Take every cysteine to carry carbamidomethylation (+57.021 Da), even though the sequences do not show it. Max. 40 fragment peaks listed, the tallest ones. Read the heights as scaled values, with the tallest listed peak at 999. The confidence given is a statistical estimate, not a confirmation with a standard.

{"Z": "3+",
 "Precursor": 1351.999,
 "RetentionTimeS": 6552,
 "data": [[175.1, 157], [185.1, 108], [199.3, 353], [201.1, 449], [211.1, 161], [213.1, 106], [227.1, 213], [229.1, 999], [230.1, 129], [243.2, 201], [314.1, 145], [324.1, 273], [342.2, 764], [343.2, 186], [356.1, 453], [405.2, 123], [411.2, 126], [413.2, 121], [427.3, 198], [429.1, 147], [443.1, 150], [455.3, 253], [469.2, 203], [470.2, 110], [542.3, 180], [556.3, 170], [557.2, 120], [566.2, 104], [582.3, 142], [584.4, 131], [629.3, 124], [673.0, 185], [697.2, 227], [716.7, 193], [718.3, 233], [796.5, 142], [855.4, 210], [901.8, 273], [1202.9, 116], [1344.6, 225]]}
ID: EVLIEASPEEILDVIADVESTPSWSPQYTHAEITER (prob. 0.90)
Taxon: Mycolicibacterium smegmatis | Neutral mass: 4052.975 Da | Order taken from the database: E1-V2, A6-I15, A16-S25, P26-T29, A31-I33, T34-E35
Assigned peaks:
mz,ion
175.1,y1
201.1,a2
211.1,b2-H2O
229.1,b2
314.1,a3
324.1,b3-H2O or y5 2+
342.2,b3
405.2,y3
427.3,a4
455.3,b4
556.3,a5
584.4,b5
629.3,y5-H2O
673.0,y11 2+
718.3,y6
855.4,y7
1202.9,y21 2+
1344.6,y11

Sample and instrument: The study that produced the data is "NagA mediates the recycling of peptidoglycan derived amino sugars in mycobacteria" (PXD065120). Sample from Mycolicibacterium smegmatis. Sample details: material: whole cells; medium: Middlebrook 7H9; time: mid-exponential phase (OD600 0.8); genotype: nagA deletion mutant. The peptides come from proteins digested with trypsin. Note that the instrument was Orbitrap Fusion. Fragment masses are of low resolution, good to about 0.5 m/z.